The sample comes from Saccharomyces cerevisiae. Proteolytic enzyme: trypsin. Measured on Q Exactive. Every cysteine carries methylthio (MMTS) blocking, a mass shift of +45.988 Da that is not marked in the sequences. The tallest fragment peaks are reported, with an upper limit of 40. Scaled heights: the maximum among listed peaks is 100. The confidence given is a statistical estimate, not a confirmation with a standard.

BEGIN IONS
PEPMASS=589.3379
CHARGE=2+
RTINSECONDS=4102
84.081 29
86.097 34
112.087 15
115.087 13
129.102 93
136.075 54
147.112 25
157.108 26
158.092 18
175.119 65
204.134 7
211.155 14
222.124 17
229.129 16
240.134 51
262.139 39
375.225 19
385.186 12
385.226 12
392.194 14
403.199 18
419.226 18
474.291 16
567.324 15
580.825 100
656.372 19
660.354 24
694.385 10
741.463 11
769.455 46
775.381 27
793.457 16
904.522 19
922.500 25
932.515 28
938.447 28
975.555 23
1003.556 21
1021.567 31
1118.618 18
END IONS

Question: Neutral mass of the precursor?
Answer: First m/z − 1.00728, then × 2: 1176.661 Da.

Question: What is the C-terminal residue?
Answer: Arginine [R].

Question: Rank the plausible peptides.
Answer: RVEVTALYAR
Estimated confidence: confident

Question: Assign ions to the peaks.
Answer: y1 at 175.119, y6 at 694.385, y7 at 793.457, y8 at 922.500, y9 at 1021.567, b6 at 656.372, b7 at 769.455, b8 at 932.515, b9 at 1003.556, y1-H2O at 157.108, y1-NH3 at 158.092, y2-NH3 at 229.129, y3-NH3 at 392.194, b5-H2O at 567.324, a7 at 741.463, a8 at 904.522, a9 at 975.555, p-NH3++ at 580.825, internal ALYA at 419.226, immonium L/I at 86.097, immonium R-NH3 at 112.087, immonium Y at 136.075